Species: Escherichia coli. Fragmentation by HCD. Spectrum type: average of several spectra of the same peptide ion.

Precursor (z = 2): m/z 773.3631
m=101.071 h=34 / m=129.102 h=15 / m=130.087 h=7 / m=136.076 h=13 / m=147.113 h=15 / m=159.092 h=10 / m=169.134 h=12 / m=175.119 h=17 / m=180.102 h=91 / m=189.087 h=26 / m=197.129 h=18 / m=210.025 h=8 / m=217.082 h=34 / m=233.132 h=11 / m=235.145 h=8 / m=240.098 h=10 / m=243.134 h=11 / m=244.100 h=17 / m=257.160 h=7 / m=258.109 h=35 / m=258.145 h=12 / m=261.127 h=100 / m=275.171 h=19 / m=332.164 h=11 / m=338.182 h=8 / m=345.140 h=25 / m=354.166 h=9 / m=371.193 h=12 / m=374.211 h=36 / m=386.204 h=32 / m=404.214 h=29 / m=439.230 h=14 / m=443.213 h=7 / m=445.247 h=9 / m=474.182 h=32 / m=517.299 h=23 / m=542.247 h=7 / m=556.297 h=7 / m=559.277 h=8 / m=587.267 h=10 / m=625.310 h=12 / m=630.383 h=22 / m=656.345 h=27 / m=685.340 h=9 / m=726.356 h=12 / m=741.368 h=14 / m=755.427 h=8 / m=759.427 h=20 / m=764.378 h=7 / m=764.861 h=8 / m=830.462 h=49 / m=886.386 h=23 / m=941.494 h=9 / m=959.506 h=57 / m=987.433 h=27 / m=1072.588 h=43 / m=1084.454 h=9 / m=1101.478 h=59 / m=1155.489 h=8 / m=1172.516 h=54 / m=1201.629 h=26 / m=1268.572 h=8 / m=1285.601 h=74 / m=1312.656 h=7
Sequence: IM(ox)LANTC(cam)TWTYR
Est. probability: 99%
Modified residues: oxidation on M2 and carbamidomethylation on C7; Elemental formula: C67H104N18O20S2; Calculated monoisotopic mass: 1544.7116 Da; Order not fixed by the main ion series: I1-M2
Peak identities: 136.076: immonium Y, 159.092: immonium W, 175.119: y1, 197.129: b2-CH4SO, 233.132: a2, 261.127: b2, 332.164: int M(ox)LA, 338.182: y2, 374.211: b3, 439.230: y3, 445.247: b4, 625.310: y4, 726.356: y5, 741.368: precursor-CH4SO²⁺, 886.386: y6, 987.433: y7, 1084.454: y8-NH3, 1101.478: y8, 1155.489: y9-NH3, 1172.516: y9, 1268.572: y10-NH3, 1285.601: y10